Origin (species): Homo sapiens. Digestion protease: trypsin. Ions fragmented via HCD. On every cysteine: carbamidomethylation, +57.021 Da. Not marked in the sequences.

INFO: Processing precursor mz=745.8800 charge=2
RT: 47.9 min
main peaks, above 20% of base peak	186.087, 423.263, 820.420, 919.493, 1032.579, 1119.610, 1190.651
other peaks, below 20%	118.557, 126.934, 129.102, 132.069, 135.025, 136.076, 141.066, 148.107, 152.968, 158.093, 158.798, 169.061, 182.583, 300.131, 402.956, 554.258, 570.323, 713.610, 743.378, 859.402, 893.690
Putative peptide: NAN(deam)ASLVYSFLYK 0.85 or NANASLVYSFLYK isolated at M+1 0.10
Modified residues: deamidation on N3; Formula: C70H103N15O21; Monoisotopic mass: 1489.7453 Da; Intensity explained: 73%; Bond coverage: 8 of 12; Species: Homo sapiens; Order not shown by the fragments: N1-A2, Y8-S9, L11-K13
Peak assignments for the first candidate:
| m/z | ion |
|---|---|
| 129.102 | y1-H2O |
| 136.076 | imm. Y |
| 158.093 | a2 |
| 169.061 | b2-NH3 |
| 186.087 | b2 |
| 423.263 | y3 |
| 554.258 | b6-H2O |
| 570.323 | y4 |
| 820.420 | y6 |
| 919.493 | y7 |
| 1032.579 | y8 |
| 1119.610 | y9 |
| 1190.651 | y10 |